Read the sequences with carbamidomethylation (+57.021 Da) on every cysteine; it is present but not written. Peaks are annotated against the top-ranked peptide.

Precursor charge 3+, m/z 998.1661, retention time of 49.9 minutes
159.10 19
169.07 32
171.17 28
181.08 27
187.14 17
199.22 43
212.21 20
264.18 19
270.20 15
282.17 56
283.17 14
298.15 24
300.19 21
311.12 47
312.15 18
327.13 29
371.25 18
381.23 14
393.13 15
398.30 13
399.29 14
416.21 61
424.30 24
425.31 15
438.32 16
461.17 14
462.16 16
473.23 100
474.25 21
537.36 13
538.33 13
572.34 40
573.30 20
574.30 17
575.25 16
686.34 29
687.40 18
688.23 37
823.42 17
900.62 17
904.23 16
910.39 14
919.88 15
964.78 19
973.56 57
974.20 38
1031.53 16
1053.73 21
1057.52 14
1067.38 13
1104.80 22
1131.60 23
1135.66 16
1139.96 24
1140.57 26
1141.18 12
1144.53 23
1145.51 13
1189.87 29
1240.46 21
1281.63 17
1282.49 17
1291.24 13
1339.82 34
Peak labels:
  900.62 y8
Possible sequences:
- VLETVFDEVIM[Oxidation]VDVLDSGDSAHLTLMK: 0.50
- VLETVFDEVIMVDVLDSGDSAHLTLM[Oxidation]K: 0.10

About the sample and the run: The sample comes from Homo sapiens. Protease: trypsin. Acquisition details: instrument Q Exactive HF, fragmentation HCD. Fragment tolerance: 0.5 m/z.